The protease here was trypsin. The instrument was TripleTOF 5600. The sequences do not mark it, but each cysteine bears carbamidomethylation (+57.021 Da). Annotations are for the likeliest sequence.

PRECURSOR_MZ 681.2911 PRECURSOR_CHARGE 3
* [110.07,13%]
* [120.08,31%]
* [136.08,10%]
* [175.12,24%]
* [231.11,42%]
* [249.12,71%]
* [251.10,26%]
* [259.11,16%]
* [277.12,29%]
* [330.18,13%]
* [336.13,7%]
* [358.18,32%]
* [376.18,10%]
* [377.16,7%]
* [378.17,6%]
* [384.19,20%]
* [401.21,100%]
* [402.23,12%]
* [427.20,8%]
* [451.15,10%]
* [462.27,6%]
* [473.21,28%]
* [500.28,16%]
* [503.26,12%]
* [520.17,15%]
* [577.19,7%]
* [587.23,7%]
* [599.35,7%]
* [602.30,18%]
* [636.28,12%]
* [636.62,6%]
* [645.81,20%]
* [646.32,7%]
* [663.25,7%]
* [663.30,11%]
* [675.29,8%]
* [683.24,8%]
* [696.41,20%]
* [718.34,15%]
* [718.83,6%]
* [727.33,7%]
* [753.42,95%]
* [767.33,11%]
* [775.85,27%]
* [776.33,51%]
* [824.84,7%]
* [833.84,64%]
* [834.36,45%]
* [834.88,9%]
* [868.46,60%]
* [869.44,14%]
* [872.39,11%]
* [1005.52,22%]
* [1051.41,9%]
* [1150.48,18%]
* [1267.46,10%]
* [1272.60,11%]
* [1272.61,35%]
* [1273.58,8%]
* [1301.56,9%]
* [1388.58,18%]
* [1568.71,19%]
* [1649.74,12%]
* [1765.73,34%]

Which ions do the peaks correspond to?
* 401.21 = y(3)+
* 753.42 = y(7)+
* 249.12 = a(2)+
* 833.84 = y(14)++
* 868.46 = y(8)+
* 776.33 = y(13)++
* 1765.73 = y(15)+
* 358.18 = b(3)-H2O+
* 120.08 = imm. F
* 277.12 = b(2)+
* 473.21 = b(4)-H2O+
* 251.10 = YS internal
* 175.12 = y(1)+
* 1005.52 = y(9)+
* 384.19 = y(3)-NH3+
* 696.41 = y(6)+
* 645.81 = y(12)-H3PO4++
* 1568.71 = y(14)-H3PO4+
* 602.30 = y(11)-H3PO4++
* 1388.58 = y(12)+
* 259.11 = b(2)-H2O+
* 500.28 = y(4)+
* 110.07 = imm. H
* 636.28 = b(5)-H2O+
* 503.26 = y(9)++
* 767.33 = y(13)-H2O++
* 376.18 = b(3)+
* 1301.56 = y(11)+
* 675.29 = precursor-H2O+++
* 824.84 = y(14)-H2O++
* 727.33 = y(13)-H3PO4++
* 599.35 = y(5)+
* 378.17 = VDY internal

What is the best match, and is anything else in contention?
EFVDYSS(+79.97)EHDGPVVPER
Certainty: 0.95
Also possible: none close

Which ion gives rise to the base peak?
At m/z 401.21 the ion is y(3)+, which denotes the last 3 residues (PER), charge 1+.